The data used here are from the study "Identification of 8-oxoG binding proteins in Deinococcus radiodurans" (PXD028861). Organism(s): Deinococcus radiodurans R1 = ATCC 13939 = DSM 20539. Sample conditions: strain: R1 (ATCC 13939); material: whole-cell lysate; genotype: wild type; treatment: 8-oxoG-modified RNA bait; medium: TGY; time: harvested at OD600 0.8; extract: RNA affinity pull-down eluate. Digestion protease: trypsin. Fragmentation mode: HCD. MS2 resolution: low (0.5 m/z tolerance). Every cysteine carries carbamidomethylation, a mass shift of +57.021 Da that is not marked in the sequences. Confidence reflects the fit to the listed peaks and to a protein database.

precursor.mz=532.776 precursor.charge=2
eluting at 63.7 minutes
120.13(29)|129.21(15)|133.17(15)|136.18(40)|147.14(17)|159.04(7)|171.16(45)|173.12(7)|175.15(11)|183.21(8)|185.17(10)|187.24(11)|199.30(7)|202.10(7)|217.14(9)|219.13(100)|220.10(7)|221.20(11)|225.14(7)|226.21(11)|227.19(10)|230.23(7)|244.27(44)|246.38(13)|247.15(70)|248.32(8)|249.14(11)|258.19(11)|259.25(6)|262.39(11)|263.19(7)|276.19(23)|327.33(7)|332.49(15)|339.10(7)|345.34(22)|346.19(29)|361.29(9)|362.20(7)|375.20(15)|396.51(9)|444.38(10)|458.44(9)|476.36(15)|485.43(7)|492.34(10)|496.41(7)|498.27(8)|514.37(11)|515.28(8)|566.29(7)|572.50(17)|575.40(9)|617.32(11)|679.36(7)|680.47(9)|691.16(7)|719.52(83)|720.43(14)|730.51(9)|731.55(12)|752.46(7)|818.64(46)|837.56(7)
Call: DMVFQVTPK
Confidence in the match: 99%
Explained intensity: 48%
Bonds covered: 7 of 8
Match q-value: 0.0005
Source protein: Uncharacterized protein (DR_A0141, Q9RZ12)
Protein positions: 65-73
Neutral mass: 1063.537 Da
Order taken from the database: D1-M2
Fragment ions: y1 147.14, y2 244.27, y3 345.34, y4 444.38, y5 572.50, y6 719.52, y7 818.64, b2 247.15, b3 346.19, y1-H2O 129.21, y2-H2O 226.21, y3-H2O 327.33, a2 219.13, Imm-F 120.13